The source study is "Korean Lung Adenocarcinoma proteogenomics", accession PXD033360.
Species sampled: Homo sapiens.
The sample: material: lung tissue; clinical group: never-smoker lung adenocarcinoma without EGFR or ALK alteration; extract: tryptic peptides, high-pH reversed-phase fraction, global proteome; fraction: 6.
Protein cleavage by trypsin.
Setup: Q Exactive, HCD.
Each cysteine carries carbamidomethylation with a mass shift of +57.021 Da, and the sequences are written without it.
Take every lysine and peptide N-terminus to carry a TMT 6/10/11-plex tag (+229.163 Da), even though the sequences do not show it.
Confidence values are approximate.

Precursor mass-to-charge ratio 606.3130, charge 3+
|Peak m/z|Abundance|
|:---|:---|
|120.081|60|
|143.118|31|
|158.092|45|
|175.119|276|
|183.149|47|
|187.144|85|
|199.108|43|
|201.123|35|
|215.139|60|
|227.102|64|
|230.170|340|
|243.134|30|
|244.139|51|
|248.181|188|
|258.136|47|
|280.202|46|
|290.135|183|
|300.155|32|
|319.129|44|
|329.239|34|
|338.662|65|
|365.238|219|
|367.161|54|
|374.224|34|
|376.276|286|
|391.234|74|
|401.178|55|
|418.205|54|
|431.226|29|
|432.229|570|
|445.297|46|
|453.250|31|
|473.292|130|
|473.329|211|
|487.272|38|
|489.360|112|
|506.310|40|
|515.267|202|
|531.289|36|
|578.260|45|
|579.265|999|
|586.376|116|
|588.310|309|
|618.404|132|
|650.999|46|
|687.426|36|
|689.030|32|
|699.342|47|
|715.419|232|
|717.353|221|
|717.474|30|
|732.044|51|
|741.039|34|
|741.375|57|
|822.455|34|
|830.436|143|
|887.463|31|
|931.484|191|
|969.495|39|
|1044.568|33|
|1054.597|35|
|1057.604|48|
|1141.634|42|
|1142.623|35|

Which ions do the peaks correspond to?
175.119 y1 +R, 418.205 y3 +QD, 531.289 y4 +I, 588.310 y5 +G, 717.353 y6 +E, 830.436 y7 +L, 931.484 y8 +T, 1044.568 y9 +L, 432.229 b2 +SD, 579.265 b3 +M(+15.99), 158.092 y1-NH3, 401.178 y3-NH3, 699.342 y6-H2O, 515.267 b3-CH4SO, 822.455 b6-CH4SO, 969.495 b7-H2O, 187.144 int(LT-CO), 215.139 int(LT), 243.134 int(LE), 300.155 int(LEG), 230.170 cleaved tag

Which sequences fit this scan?
SDM(+15.99)PPLTLEGIQDR
Posterior probability: 99%
Other candidates: none in contention

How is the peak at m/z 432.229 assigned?
At m/z 432.229: b2, corresponding to the first 2 residues (SD), charge 1+.

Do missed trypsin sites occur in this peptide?
Zero.